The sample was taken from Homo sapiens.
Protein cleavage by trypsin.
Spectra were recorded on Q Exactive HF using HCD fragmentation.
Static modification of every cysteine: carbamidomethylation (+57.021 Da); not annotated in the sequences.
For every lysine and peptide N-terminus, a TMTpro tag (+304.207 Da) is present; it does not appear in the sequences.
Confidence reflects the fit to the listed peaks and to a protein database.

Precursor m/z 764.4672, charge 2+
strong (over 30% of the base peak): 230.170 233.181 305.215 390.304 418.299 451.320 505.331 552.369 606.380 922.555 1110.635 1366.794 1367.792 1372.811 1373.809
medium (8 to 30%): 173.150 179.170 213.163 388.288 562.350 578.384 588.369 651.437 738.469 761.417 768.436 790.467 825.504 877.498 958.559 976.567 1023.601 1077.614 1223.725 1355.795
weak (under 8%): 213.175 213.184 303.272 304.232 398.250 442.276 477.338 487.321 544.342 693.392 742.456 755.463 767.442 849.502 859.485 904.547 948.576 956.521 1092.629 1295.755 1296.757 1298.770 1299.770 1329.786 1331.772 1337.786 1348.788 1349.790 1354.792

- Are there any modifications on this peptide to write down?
  None.

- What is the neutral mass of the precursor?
  That works out to 1526.920 Da: (m/z − 1.00728) × 2.

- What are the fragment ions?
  {"451.32": "y(1)", "552.37": "y(2)", "651.44": "y(3)", "738.47": "y(4)", "825.50": "y(5)", "922.56": "y(6)", "1023.60": "y(7)", "1110.64": "y(8)", "418.30": "b(1)", "505.33": "b(2)", "606.38": "b(3)", "790.47": "b(5)", "877.50": "b(6)", "976.57": "b(7)", "1077.61": "b(8)", "904.55": "y(6)-18", "1092.63": "y(8)-18", "487.32": "b(2)-18", "588.37": "b(3)-18", "859.49": "b(6)-18", "958.56": "b(7)-18", "390.30": "a(1)", "477.34": "a(2)", "578.38": "a(3)", "849.50": "a(6)", "948.58": "a(7)", "755.46": "p-18^2", "305.22": "cleaved tag"}

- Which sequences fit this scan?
  LSTPSSVTK
Match probability: 0.99

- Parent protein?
  Zinc finger CCCH-type antiviral protein 1 (ZC3HAV1, Q7Z2W4), residues 589 to 597.